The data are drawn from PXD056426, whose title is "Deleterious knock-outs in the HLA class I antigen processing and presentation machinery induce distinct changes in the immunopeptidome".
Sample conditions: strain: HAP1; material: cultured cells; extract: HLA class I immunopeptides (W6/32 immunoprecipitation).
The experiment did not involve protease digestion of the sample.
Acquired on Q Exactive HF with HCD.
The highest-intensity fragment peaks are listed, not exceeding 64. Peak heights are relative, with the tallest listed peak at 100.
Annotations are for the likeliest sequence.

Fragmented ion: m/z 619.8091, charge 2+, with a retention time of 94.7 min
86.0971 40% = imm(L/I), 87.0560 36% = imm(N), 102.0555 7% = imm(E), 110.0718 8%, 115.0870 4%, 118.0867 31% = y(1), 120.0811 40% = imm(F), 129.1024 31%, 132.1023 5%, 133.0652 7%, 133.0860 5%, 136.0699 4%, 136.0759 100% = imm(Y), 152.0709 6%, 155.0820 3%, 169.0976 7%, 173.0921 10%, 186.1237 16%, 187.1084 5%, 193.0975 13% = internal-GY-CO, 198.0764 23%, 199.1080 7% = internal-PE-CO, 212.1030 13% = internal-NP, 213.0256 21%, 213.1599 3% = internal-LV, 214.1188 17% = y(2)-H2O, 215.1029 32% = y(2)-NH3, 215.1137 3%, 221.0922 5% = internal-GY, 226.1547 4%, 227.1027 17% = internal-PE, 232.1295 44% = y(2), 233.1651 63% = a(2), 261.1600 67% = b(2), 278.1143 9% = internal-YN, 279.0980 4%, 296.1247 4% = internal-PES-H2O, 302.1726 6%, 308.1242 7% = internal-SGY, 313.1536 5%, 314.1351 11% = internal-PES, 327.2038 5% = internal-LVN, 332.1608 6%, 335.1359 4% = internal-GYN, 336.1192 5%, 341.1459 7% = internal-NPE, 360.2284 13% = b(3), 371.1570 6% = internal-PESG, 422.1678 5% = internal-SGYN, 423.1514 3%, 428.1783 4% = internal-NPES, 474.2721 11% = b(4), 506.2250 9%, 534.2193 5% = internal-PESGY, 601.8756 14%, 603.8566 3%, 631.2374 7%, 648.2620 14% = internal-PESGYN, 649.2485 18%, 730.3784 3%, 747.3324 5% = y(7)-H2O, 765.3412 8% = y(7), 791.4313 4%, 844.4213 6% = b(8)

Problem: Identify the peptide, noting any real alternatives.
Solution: FLVNPESGYNV (confidence 0.99)

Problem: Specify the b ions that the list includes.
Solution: b2, b3, b4 and b8.

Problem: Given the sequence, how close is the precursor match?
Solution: The calculated value is m/z 619.8062, and the resulting error is +4.6 ppm.

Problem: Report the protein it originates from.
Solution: Actin-related protein 2/3 complex subunit 2 (ARPC2, O15144), residues 83 to 93.